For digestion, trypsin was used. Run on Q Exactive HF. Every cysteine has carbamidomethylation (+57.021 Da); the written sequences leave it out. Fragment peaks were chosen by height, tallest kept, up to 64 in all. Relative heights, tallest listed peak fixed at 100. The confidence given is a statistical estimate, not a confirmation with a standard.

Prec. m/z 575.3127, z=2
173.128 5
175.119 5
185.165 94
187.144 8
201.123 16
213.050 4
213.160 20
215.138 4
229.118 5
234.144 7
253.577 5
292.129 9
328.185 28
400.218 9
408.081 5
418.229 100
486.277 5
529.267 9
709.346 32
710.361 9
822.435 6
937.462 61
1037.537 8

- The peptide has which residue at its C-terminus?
  Residue: lysine (K).

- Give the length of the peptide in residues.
  Its length is 10 residues.

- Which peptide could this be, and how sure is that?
  IVDIYQPSSK, probability 0.98

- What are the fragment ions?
  185.17 a2, 201.12 internal DI-28, 213.16 b2, 229.12 internal DI, 234.14 y2, 292.13 internal YQ, 328.19 b3, 400.22 y4-18, 418.23 y4, 529.27 y5-17, 709.35 y6, 822.44 y7, 937.46 y8

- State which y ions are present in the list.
  y2, y4, y6, y7 and y8.

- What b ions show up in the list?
  b2 and b3.

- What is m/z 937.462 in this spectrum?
  The signal at m/z 937.462 corresponds to y8, namely the last 8 residues (DIYQPSSK), charge 1+.